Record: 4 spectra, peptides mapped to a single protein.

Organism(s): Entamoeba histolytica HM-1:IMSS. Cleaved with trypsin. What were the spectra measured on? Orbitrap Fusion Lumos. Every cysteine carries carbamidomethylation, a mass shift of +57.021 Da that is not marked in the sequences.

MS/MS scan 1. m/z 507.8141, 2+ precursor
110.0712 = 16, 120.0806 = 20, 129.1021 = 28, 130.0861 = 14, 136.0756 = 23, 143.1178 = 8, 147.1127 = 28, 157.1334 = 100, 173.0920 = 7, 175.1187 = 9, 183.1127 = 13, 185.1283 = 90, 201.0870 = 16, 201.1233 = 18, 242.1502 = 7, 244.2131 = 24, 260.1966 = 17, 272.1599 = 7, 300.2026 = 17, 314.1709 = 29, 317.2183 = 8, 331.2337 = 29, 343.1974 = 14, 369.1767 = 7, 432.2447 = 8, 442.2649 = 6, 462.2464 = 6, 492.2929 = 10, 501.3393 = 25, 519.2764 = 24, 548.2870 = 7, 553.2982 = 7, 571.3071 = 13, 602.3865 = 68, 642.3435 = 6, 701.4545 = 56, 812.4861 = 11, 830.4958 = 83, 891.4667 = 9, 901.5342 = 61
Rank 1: LAEVTGIALK - very high, 99%
Explained peaks: a2 157.1334 | b2 185.1283 | y8 830.4958 | y6 602.3865 | y9 901.5342 | y7 701.4545 | y3 331.2337 | b3 314.1709 | y1-H2O 129.1021 | y1 147.1127 | y5 501.3393 | internal-VT 201.1233 | y2 260.1966 | internal-AE 201.0870 | internal-TGIA 343.1974 | y1-NH3 130.0861 | b6 571.3071 | internal-VT-H2O 183.1127 | y8-H2O 812.4861 | internal-GIA 242.1502 | b6-H2O 553.2982 | internal-TGI 272.1599 | internal-AE-CO 173.0920 | y9-H2O²⁺ 442.2649

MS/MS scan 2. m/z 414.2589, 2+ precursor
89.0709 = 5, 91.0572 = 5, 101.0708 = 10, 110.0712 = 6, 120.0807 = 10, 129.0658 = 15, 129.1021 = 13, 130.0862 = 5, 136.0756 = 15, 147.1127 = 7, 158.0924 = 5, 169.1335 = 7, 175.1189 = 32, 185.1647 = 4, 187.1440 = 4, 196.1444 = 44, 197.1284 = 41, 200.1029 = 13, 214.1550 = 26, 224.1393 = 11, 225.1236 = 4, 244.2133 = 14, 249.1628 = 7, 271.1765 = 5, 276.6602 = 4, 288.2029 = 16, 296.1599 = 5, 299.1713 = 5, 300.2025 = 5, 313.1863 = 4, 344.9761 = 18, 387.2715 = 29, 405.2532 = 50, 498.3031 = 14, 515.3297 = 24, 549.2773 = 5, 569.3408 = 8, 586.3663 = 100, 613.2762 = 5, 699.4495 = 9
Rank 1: QIAQVLR - very high, 99%
Explained peaks: y5 586.3663 | precursor-H2O²⁺ 405.2532 | y1 175.1189 | y3 387.2715 | a2 214.1550 | y4 515.3297 | y2 288.2029 | y4-NH3 498.3031 | internal-AQ 200.1029 | b2-H2O 224.1393 | a1 101.0708 | y6 699.4495 | y5-NH3 569.3408 | y2-NH3 271.1765 | b3-NH3 296.1599 | y1-NH3 158.0924 | internal-AQV 299.1713 | b3 313.1863 | b2-NH3 225.1236

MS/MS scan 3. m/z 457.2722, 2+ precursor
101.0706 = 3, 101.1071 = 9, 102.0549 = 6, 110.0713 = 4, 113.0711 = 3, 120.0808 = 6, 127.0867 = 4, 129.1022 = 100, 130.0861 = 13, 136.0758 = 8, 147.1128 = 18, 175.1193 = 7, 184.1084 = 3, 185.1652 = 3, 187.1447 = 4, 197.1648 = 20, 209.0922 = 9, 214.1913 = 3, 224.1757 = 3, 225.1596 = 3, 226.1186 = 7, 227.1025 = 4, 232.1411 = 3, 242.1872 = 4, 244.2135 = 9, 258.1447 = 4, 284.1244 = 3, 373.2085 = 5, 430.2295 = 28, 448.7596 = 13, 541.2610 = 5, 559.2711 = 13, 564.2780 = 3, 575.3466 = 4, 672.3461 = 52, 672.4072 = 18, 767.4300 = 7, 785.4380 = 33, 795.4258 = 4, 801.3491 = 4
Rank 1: KILEGPEK - very high, 99%
Explained peaks: y1-H2O 129.1022 | y7 785.4380 | y4 430.2295 | y1 147.1128 | y1-NH3 130.0861 | precursor-NH3²⁺ 448.7596 | y5 559.2711 | a1 101.1071 | internal-PE-H2O 209.0922 | b7 767.4300 | E immonium 102.0549 | y5-H2O 541.2610 | y3 373.2085 | b2 242.1872 | internal-PE 227.1025 | y2-H2O 258.1447 | b2-H2O 224.1757 | b2-NH3 225.1596 | a2 214.1913 | internal-EGP 284.1244

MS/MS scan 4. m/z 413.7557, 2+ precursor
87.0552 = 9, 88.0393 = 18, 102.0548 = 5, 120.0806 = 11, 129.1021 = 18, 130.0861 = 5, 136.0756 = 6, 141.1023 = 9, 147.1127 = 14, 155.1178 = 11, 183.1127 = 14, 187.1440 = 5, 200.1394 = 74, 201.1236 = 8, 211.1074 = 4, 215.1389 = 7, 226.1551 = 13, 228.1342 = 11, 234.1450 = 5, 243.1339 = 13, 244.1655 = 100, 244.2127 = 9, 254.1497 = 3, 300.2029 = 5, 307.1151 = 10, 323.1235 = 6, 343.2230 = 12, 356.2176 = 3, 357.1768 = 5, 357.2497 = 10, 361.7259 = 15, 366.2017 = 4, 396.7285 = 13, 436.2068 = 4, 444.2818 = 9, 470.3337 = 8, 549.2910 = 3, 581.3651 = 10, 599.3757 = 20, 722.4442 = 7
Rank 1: NIEIIPK - very high, 99%
Explained peaks: y2 244.1655 | a2 200.1394 | y5 599.3757 | y1-H2O 129.1021 | y1 147.1127 | y2-H2O 226.1551 | internal-IE 243.1339 | b2 228.1342 | y5-H2O 581.3651 | y3 357.2497 | a1 87.0552 | y4 470.3337 | internal-IE-CO 215.1389 | b3 357.1768 | y1-NH3 130.0861 | E immonium 102.0548 | b2-NH3 211.1074 | internal-IEI 356.2176

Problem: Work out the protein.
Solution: dihydropyrimidine dehydrogenase (NADP(+)) (EHI_012980, C4LX69).

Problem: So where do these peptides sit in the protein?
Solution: NIEIIPK (321-327), QIAQVLR (692-698), LAEVTGIALK (798-807), KILEGPEK (813-820).

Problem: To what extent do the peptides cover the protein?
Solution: 4% of the protein: 32 of 901 residues.